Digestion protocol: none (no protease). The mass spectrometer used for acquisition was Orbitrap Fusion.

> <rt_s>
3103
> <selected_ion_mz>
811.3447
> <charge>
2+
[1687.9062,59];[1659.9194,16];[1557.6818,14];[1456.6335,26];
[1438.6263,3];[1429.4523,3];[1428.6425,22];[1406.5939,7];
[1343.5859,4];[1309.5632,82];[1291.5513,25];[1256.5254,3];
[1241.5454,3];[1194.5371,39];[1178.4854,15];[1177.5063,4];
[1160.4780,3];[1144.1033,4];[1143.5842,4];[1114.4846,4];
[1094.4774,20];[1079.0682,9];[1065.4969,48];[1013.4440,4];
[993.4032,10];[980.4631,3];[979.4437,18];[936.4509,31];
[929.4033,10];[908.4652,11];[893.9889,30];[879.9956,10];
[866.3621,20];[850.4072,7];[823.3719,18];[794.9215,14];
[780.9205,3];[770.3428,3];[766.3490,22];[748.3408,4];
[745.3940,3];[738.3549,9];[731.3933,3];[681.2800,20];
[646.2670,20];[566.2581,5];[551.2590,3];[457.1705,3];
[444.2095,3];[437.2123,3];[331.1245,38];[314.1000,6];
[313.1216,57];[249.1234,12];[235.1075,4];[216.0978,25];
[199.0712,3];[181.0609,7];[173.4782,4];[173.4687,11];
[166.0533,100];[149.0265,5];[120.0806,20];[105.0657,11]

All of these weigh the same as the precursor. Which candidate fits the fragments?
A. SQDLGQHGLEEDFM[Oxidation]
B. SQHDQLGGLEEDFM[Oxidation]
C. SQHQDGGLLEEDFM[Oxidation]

SQDLGQHGLEEDFM[Oxidation], candidate A. Matching b and y ions: 16 for A, 11 for B and 10 for C.

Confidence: near certain
What each peak is:
imm(F) 120.0806
y1 166.0533
b2-NH3 199.0712
b2 216.0978
y2-CH4SO 249.1234
y2 313.1216
b3-NH3 314.1000
b3 331.1245
internal HGLE 437.2123
b4 444.2095
a7 738.3549
b7-H2O 748.3408
b7 766.3490
b8 823.3719
y8-CH4SO 929.4033
b9 936.4509
y8 993.4032
b10 1065.4969
y10-CH4SO 1114.4846
y10-H2O 1160.4780
b11-NH3 1177.5063
y10 1178.4854
b11 1194.5371
y11 1291.5513
b12 1309.5632
y12 1406.5939
a13 1428.6425
b13-H2O 1438.6263
b13 1456.6335